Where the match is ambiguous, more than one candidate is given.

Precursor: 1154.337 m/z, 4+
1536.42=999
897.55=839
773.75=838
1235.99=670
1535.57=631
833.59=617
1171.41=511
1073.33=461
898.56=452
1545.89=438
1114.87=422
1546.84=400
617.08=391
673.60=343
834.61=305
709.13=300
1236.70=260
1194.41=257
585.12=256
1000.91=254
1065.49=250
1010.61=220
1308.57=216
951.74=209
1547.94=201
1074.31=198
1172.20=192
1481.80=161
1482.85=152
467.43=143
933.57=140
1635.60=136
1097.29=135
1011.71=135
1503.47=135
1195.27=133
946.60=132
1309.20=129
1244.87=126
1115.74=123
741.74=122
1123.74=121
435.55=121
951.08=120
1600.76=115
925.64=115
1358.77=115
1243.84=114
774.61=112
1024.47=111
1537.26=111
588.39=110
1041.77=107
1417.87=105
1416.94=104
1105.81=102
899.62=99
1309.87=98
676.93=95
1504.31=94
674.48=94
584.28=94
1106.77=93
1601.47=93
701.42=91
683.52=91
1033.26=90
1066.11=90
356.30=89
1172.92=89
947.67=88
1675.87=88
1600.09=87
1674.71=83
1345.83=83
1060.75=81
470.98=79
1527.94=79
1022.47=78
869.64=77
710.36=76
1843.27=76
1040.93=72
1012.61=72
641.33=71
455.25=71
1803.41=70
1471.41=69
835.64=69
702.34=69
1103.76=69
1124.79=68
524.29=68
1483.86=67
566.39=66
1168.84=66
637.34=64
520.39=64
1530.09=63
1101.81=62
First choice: [+304.2054]-M[+15.9949]RPLDAVELAEPEEVEVLEPEEDFEQFLLPVIHEM[+15.9949]R (0.90)
Modifications: an iTRAQ 8-plex tag on the N-terminus, oxidation on M1 and oxidation on M35; Elemental formula: C198[13C]7H321N48[15N]O67S2; Calculated mass: 4613.2864 Da; Explained intensity: 52%; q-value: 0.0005; Residues whose order the peaks leave open: M1-D5, A6-V7, P12-E14, L18-E19, P20-D23, F24-F27, P30-V31, H33-R36
Ion assignments: y(4) = 588.39, y(5) = 701.42, y(7) = 897.55, y(8) = 1010.61, y(9) = 1123.74, y(13) = 1674.71, y(17)++ = 1073.33, y(19)++ = 1194.41, y(20)++ = 1243.84, y(21)++ = 1308.57, y(25)++ = 1535.57, y(27)++ = 1635.60, b(5) = 933.57, b(5)++ = 467.43, b(7) = 1103.76, b(8)++ = 617.08, b(9) = 1345.83, b(9)++ = 673.60, b(10) = 1416.94, b(10)++ = 709.13, b(11) = 1545.89, b(11)++ = 773.75, b(14)++ = 951.08, b(15)++ = 1000.91, b(17)++ = 1114.87, b(19)++ = 1235.99, b(18)++ or y(29)+++ = 1171.41, y(26)++ or b(25)-H2O++ = 1600.09, y(7) isotope = 898.56, y(8) isotope = 1011.71, y(9) isotope = 1124.79, b(10) isotope = 1417.87, b(11) isotope = 1546.84, y(13) isotope = 1675.87

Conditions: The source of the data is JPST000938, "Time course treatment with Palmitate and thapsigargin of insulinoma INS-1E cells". The specimen is from Rattus rattus. Experimental condition: material: INS-1E insulinoma cells; strain: INS-1E. Protease for the digest: trypsin. For these measurements the instrument was LTQ Orbitrap Velos and fragmentation was done by CID. Low-resolution MS/MS; allow 0.5 m/z on fragment masses.